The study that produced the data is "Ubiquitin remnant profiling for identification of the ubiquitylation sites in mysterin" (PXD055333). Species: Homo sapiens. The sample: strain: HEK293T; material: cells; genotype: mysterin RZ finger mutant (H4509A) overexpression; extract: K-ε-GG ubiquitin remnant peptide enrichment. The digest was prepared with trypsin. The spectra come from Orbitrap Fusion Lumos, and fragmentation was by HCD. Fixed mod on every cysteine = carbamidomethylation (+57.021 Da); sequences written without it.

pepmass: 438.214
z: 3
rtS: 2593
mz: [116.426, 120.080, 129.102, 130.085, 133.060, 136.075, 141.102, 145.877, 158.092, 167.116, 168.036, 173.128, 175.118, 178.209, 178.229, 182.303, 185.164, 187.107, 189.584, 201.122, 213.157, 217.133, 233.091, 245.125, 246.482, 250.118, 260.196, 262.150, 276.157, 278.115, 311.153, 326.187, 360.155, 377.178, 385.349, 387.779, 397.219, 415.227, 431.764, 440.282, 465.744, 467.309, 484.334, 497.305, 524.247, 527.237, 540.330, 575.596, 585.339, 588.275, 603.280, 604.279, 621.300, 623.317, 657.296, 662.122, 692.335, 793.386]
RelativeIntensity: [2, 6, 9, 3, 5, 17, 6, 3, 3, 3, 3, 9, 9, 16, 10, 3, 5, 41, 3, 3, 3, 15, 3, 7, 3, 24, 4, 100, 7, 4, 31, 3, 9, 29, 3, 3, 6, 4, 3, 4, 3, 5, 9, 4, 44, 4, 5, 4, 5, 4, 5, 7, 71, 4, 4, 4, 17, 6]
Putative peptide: NYK[GG]TAPFDSR (very strong)
Molecular formula: C57H85N17O19; Calculated monoisotopic mass: 1311.6208 Da; Bonds covered: 8 of 9; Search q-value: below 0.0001; Source protein: Cytochrome c oxidase subunit 6B1 (COX6B1, P14854); Position in protein: 11-20; Organism: Homo sapiens; Residues whose order the peaks leave open: N1-Y2
Fragment annotation: 120.080 = imm F | 136.075 = imm Y | 158.092 = y1-NH3 | 175.118 = y1 | 245.125 = y2-NH3 | 250.118 = a2 | 262.150 = y2 | 278.115 = b2 | 311.153 = b4²⁺ | 360.155 = y3-NH3 | 377.178 = y3 | 397.219 = K[GG]TA-H2O internal | 415.227 = K[GG]TA internal | 524.247 = y4 | 603.280 = b4-H2O | 604.279 = b4-NH3 | 621.300 = b4 | 692.335 = b5 | 793.386 = y7